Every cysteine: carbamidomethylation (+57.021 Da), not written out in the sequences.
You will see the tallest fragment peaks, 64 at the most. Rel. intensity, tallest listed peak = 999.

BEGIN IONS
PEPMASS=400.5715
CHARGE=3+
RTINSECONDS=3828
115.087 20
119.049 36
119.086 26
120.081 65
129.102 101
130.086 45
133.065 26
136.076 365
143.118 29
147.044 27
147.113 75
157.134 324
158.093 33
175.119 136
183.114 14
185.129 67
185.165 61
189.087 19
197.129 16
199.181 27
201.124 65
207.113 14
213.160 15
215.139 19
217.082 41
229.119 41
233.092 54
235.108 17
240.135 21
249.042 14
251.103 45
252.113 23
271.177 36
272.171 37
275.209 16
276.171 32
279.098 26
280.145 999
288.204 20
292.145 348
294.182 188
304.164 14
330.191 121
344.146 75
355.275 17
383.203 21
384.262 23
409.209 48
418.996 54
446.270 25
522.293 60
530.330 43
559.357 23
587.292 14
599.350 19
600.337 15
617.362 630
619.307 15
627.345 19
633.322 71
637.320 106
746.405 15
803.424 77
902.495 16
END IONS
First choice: LALVGLGGDEKK (almost certain, 99%)
Modifications: none; Molecular formula: C53H94N14O17; Mass error: +0.4 ppm; Bond coverage: 7 of 11; Protein's organism: Mycobacterium tuberculosis; Observed mass: 1198.693 Da
Matched peaks:
m/z 157.134: a2
m/z 129.102: y1-18
m/z 803.424: y8
m/z 147.113: y1
m/z 633.322: y6
m/z 185.129: b2
m/z 130.086: y1-17
m/z 275.209: y2
m/z 902.495: y9
m/z 746.405: y7

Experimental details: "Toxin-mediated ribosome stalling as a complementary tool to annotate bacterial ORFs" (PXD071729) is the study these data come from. Species of origin: Mycobacterium tuberculosis H37Rv. Digestion of the proteins employed trypsin. MS/MS acquired on Orbitrap Eclipse.